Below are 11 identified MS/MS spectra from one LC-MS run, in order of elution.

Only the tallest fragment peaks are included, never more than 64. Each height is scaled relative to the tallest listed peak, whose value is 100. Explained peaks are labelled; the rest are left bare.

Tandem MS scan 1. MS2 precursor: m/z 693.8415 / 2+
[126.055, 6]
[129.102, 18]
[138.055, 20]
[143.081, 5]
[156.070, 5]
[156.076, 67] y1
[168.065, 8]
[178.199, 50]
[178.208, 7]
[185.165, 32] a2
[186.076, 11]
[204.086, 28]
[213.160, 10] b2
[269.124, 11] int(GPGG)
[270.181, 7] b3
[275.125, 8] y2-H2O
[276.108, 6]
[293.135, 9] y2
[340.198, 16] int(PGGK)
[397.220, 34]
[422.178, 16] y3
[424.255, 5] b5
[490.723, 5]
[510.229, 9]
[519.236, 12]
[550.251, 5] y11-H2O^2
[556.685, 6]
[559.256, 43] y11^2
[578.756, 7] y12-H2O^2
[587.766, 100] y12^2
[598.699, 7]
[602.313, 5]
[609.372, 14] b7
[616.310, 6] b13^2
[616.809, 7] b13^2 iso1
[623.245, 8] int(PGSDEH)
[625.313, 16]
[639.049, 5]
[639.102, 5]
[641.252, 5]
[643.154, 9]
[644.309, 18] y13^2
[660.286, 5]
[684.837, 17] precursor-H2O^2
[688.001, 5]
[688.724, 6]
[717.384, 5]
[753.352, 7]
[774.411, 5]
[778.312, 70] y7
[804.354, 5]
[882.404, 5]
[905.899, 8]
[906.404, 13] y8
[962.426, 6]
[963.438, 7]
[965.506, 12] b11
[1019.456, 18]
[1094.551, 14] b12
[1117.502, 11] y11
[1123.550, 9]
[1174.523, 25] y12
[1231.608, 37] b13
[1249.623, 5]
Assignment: VIGPGGKPGSDEHH
Reliability: 99%
Alternative assignments: none
Error: -0.2 ppm; Residues whose order the peaks leave open: P4-G5, P8-D11

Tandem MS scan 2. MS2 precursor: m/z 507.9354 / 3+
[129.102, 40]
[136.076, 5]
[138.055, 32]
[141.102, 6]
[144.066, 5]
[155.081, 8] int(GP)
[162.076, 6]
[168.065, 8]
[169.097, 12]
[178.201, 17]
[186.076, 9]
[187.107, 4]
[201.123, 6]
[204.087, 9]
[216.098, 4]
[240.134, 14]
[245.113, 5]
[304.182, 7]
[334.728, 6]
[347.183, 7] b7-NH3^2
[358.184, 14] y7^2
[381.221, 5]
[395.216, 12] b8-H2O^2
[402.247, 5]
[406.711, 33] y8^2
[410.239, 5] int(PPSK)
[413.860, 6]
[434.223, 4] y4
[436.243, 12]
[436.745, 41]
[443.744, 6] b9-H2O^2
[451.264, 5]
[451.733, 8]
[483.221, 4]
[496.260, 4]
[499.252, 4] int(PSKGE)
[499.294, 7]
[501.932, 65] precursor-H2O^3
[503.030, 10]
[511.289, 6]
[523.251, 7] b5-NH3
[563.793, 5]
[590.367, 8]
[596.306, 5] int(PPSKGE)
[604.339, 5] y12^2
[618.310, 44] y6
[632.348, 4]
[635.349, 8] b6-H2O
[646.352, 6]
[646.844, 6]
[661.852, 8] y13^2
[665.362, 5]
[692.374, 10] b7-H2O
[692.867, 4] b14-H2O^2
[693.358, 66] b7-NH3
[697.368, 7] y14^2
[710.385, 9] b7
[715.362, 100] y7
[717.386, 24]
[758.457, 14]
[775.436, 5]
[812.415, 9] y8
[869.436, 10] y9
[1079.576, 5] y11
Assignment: QADKPLGPPPSKGET
Reliability: 99%
Alternative assignments: none
Error: +0.6 ppm; Residues whose order the peaks leave open: P5-L6, P10-S11, K12-T15

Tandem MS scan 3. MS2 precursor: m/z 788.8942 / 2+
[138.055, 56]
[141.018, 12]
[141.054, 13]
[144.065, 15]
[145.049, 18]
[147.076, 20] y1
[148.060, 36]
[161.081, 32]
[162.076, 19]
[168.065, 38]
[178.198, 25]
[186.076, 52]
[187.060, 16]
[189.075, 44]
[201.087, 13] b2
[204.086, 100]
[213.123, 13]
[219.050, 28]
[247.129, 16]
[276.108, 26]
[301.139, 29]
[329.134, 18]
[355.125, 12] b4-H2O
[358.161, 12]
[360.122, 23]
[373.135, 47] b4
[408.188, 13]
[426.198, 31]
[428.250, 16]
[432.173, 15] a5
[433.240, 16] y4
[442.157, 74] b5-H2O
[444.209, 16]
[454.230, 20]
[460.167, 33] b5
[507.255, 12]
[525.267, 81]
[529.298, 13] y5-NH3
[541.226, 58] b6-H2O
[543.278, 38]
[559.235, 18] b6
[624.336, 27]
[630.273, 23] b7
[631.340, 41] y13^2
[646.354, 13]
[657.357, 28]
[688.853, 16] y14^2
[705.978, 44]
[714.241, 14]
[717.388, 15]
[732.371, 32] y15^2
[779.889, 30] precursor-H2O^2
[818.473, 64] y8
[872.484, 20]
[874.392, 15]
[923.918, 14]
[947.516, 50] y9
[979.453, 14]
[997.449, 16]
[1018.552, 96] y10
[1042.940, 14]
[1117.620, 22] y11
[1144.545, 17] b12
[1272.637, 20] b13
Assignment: (ac)-ASDGSVAEGSKLKSAQ
Reliability: 99%
Alternative assignments: none
Error: -0.1 ppm; Residues whose order the peaks leave open: G9-L12, S14-A15

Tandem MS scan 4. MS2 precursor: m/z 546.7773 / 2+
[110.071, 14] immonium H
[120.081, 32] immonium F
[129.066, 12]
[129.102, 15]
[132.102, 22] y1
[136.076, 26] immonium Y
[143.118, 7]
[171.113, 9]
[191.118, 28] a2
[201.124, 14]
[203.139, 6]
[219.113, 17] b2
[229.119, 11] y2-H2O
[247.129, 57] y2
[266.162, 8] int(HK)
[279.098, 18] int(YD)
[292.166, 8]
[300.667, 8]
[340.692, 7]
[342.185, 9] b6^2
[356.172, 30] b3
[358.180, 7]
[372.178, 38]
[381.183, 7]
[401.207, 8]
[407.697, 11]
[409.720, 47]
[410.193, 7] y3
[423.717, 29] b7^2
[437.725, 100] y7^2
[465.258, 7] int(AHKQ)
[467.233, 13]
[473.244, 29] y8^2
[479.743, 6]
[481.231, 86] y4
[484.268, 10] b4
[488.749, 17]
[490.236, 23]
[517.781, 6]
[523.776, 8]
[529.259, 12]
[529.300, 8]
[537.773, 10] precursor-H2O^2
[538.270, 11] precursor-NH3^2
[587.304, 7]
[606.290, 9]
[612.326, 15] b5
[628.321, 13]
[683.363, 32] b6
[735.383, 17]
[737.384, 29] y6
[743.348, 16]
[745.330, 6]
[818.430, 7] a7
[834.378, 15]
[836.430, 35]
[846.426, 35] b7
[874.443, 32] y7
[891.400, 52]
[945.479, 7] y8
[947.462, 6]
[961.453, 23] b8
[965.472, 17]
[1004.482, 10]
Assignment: FAHKQAYDL
Reliability: 98%
Alternative assignments: none
Error: +0.0 ppm; Residues whose order the peaks leave open: none

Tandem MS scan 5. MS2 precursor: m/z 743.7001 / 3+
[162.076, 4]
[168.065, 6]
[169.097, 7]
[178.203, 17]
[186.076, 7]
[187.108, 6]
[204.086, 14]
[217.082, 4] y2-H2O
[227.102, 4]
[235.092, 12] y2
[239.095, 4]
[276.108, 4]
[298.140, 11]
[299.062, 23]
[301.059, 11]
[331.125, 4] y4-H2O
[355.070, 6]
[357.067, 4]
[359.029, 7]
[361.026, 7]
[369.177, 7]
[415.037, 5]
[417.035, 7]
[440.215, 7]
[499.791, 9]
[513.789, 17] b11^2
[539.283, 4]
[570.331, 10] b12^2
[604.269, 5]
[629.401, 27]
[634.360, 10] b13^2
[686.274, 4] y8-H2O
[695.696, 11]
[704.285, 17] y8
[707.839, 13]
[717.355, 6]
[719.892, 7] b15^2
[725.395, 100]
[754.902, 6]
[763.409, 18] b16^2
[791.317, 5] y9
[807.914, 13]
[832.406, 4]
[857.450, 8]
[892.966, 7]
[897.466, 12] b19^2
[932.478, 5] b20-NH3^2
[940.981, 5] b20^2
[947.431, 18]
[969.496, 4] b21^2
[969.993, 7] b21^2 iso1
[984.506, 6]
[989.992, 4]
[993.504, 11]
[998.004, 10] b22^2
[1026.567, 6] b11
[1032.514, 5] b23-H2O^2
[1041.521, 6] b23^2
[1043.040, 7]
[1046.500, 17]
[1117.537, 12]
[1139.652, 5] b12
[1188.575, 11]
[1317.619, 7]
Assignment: TGGKRSTPAGILQGNSPGNSGGSE
Reliability: 90%
Alternative assignments: none
Error: +0.1 ppm; Residues whose order the peaks leave open: T1-I11, G14-N15, P17-N19

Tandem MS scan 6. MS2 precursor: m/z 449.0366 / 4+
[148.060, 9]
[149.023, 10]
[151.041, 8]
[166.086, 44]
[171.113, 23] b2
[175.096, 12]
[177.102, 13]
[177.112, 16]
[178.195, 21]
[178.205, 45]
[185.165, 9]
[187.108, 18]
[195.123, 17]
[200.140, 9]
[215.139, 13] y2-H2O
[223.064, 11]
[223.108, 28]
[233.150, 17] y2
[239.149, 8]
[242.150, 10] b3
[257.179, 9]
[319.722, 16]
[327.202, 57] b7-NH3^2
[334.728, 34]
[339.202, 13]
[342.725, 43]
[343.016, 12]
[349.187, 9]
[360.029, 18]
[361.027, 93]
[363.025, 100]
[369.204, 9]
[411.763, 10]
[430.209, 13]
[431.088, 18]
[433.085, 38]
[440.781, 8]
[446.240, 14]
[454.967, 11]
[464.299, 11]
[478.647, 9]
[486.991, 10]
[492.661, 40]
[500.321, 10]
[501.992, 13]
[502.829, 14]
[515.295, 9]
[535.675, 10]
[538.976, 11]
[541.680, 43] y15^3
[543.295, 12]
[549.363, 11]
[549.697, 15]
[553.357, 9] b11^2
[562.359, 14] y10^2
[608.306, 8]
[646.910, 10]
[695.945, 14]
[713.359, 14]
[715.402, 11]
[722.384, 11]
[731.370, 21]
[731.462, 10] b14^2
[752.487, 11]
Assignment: GLAAKKTPPKLEKVVLT
Reliability: 90%
Alternative assignments: none
Error: -0.7 ppm; Residues whose order the peaks leave open: G1-L2, A4-T7, P8-L11, E12-V14, L16-T17

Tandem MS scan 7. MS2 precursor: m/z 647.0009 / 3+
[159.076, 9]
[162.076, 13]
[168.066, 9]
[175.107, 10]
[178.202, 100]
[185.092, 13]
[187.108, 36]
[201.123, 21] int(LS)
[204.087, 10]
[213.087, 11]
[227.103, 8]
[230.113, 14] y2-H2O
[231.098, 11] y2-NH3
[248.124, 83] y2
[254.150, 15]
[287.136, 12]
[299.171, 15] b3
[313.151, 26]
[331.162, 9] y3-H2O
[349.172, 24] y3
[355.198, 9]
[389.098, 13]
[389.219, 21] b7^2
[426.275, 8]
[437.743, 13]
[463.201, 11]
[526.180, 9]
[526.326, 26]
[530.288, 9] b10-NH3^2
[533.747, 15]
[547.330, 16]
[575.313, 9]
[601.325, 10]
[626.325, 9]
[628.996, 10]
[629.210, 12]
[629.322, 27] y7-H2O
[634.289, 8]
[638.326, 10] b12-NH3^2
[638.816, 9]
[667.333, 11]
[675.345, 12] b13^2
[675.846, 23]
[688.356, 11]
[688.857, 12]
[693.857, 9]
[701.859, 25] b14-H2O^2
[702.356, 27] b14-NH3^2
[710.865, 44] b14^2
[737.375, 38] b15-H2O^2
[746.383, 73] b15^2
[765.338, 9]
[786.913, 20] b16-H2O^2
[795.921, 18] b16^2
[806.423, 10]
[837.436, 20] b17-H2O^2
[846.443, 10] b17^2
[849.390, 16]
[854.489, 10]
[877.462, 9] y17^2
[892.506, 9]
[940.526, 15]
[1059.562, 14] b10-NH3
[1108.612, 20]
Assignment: QGINKVHDALSEGAAVTTQ
Reliability: 90%
Alternative assignments: none
Error: +0.1 ppm; Residues whose order the peaks leave open: Q1-G2, N4-H7, D8-G13, T18-Q19

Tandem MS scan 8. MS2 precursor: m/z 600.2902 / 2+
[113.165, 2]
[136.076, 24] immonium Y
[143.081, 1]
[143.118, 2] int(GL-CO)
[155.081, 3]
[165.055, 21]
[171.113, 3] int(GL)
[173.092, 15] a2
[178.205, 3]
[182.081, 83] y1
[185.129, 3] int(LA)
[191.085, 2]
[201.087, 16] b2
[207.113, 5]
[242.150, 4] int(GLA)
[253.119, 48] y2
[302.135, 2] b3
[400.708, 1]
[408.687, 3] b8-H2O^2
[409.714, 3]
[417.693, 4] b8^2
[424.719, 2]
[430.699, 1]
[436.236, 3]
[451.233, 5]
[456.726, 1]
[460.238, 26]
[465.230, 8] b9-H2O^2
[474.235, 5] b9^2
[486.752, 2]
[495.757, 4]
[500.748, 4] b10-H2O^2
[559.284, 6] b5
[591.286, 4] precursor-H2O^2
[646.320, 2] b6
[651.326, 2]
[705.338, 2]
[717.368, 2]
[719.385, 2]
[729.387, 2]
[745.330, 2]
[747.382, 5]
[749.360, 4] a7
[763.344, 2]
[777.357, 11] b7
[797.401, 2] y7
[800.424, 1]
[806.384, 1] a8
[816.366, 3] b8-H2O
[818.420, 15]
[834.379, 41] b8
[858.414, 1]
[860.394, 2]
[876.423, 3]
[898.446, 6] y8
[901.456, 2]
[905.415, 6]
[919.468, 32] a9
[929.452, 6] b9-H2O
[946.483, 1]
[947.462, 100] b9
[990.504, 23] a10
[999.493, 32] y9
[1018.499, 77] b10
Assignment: AETTRSMGLAY
Reliability: 99%
Alternative assignments: none
Error: +0.5 ppm; Residues whose order the peaks leave open: A1-E2

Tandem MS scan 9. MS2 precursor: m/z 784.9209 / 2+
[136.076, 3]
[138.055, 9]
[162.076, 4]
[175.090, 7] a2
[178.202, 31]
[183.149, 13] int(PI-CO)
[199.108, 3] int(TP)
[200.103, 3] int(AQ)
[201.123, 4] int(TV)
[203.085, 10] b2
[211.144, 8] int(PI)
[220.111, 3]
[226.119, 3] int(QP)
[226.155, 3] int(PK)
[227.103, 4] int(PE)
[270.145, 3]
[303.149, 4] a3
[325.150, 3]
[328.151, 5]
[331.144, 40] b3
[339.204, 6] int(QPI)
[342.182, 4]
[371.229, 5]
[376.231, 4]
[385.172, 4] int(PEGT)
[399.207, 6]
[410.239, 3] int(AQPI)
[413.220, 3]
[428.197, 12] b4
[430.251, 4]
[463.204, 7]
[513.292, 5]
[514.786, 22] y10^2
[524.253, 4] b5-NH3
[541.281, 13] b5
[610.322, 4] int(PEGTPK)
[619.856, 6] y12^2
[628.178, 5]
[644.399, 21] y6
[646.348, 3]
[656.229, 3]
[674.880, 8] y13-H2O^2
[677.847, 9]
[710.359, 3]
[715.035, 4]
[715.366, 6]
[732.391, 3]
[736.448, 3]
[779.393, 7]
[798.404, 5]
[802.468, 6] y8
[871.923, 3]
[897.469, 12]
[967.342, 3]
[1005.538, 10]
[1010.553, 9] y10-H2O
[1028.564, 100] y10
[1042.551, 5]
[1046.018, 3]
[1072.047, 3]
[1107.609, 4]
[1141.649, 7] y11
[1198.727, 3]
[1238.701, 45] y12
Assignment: MAQPIPEGTPKSTVL
Reliability: 90%
Alternative assignments: none
Error: -0.5 ppm; Residues whose order the peaks leave open: M1-A2, P6-E7, G8-T9, P10-L15

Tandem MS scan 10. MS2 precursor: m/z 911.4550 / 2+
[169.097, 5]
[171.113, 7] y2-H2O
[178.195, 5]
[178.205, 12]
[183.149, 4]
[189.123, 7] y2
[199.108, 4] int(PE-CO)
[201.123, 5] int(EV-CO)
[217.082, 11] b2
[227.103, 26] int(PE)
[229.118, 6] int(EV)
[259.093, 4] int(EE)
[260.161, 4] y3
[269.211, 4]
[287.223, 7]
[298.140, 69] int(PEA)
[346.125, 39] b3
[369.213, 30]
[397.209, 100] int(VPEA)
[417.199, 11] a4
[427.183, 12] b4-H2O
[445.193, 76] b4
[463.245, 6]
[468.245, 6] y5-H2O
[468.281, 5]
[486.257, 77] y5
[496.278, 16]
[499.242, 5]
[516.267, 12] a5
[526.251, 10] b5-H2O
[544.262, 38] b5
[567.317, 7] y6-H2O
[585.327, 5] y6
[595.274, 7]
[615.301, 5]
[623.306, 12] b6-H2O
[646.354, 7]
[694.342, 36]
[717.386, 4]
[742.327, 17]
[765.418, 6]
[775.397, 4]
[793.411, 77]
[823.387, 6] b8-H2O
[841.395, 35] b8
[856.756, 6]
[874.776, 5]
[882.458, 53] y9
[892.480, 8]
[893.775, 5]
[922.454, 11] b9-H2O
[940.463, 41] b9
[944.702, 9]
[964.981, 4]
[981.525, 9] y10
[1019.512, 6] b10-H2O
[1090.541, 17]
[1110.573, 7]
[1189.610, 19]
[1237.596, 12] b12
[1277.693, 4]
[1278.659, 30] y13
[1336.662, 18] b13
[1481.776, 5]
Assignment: SEEVVPEAVPEAVPEAVA
Reliability: 98%
Alternative assignments: none
Error: -4.9 ppm; Residues whose order the peaks leave open: S1-E2, P6-A8, P10-A12, P14-E15, V17-A18

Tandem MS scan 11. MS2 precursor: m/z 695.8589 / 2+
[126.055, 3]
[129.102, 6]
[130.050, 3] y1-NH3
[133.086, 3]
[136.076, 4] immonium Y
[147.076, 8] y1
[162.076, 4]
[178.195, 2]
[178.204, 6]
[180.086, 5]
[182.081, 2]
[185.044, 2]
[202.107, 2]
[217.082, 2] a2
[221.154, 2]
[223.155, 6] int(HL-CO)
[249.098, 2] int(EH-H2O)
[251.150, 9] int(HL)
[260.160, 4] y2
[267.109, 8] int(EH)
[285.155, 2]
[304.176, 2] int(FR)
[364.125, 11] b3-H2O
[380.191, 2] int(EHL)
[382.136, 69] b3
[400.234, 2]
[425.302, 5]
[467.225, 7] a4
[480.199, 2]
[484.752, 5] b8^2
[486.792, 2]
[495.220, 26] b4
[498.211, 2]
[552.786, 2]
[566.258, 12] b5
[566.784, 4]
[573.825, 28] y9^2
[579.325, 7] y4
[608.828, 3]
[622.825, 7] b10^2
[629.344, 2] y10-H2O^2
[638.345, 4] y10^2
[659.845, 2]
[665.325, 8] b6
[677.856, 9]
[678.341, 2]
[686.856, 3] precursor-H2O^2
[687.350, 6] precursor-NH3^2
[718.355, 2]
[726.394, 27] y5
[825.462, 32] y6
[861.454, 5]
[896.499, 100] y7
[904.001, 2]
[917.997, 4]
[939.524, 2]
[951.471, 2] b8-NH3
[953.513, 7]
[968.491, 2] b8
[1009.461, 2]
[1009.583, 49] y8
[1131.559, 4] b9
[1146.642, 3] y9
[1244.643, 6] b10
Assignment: DEHLAVFRYLQ
Reliability: 99%
Alternative assignments: none
Error: -0.6 ppm; Residues whose order the peaks leave open: none

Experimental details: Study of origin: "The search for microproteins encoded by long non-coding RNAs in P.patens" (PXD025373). Source organism: Physcomitrium patens. Peptidomic mass spectrometry of the moss Physcomitrella patens was used to validate translation of small open reading frames predicted in long non-coding RNAs. Endogenous peptide extraction as described previously; LC-MS/MS on a Q Exactive HF. Sample details: material: gametophore; extract: endogenous peptides. The peptides were analyzed without enzymatic digestion. Mass spectrometer Q Exactive HF, fragmentation HCD.